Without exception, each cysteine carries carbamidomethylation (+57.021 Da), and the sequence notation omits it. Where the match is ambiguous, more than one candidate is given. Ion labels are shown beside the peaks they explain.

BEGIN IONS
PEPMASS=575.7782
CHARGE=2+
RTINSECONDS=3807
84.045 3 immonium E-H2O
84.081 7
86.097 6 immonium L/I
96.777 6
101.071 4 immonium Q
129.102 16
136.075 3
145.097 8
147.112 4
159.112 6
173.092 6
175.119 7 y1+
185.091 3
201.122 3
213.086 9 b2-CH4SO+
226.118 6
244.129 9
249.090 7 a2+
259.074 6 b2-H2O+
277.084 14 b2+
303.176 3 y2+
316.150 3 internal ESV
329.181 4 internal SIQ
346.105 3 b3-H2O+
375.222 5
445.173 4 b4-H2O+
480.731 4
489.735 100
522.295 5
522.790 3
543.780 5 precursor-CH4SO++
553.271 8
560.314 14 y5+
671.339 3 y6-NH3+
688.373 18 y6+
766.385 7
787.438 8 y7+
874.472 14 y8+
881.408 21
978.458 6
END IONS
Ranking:
  M[Oxidation]ESVQGSIQR [0.99]
Mods: oxidation on M1
Formula: C45H79N15O18S
Theoretical neutral mass: 1149.5448 Da
Share of listed intensity explained: 37%
Bond coverage: 6 of 9
Termini: one end was not made by the enzyme

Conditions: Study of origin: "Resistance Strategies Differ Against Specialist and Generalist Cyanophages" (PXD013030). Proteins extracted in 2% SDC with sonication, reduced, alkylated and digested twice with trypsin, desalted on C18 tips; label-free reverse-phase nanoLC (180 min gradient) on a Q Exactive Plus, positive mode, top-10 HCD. Recorded for this sample: organism: Synechococcus; treatment: cyanophage infection. Proteins were proteolysed with trypsin. Fragmentation was done with HCD.